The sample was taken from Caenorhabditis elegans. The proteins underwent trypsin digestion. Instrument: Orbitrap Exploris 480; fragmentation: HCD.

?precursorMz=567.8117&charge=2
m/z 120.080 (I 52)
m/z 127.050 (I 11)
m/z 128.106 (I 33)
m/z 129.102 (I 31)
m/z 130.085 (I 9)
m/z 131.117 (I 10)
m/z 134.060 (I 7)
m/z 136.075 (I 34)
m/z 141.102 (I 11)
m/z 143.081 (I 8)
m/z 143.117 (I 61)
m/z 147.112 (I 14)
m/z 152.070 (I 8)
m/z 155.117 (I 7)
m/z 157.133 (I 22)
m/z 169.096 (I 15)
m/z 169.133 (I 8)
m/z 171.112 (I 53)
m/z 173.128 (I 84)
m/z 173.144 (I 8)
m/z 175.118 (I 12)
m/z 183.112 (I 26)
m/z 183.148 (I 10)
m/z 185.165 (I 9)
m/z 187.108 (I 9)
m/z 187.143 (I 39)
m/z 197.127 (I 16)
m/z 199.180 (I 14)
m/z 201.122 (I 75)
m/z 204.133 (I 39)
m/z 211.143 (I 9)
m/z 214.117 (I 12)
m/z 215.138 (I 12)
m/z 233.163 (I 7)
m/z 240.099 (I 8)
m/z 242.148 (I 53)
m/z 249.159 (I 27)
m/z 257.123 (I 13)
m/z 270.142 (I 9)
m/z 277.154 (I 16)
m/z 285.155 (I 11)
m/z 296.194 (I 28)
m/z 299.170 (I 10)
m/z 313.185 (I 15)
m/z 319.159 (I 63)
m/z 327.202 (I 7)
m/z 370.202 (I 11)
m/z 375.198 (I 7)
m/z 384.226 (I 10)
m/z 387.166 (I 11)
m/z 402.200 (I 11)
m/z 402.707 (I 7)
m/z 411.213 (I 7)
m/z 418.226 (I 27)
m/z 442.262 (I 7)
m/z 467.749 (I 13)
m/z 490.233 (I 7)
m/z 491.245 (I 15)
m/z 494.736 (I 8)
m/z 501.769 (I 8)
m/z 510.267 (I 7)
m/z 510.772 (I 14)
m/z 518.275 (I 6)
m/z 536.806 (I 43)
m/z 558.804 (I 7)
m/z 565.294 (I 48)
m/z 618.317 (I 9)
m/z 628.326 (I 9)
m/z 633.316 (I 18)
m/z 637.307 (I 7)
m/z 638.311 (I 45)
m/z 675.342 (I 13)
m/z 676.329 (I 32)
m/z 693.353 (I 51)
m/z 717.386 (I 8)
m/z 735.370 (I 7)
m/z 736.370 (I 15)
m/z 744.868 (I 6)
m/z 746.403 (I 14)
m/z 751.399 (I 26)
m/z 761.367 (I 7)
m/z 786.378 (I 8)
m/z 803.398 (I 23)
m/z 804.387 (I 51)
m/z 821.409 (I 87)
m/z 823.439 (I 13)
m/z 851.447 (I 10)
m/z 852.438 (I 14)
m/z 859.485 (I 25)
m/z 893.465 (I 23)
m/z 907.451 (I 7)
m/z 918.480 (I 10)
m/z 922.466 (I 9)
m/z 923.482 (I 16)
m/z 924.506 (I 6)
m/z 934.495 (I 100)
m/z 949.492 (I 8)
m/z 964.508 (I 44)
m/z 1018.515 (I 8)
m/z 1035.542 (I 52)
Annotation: immonium F at 120.080; y1-18 at 129.102; y1-17 at 130.085; y1 at 147.112; a2 at 173.128; b2-18 at 183.112; internal TI-28 at 187.143; internal TI-18 at 197.127; b2 at 201.122; internal TI at 215.138; internal IQ at 242.148; internal QQ at 257.123; b3-18 at 296.194; y2 at 319.159; internal QFV at 375.198; y6-18^2 at 402.200; y6^2 at 411.213; y3 at 418.226; b4 at 442.262; y7^2 at 467.749; y8^2 at 518.275; precursor-18^2 at 558.804; y4 at 565.294; y5-18 at 675.342; y5-17 at 676.329; y5 at 693.353; b6 at 717.386; y6-18 at 803.398; y6-17 at 804.387; y6 at 821.409; y7 at 934.495; y8-17 at 1018.515; y8 at 1035.542
Best candidate: VTIQQFVD(cam)K (likely, 75%); else other (unlikely, 25%)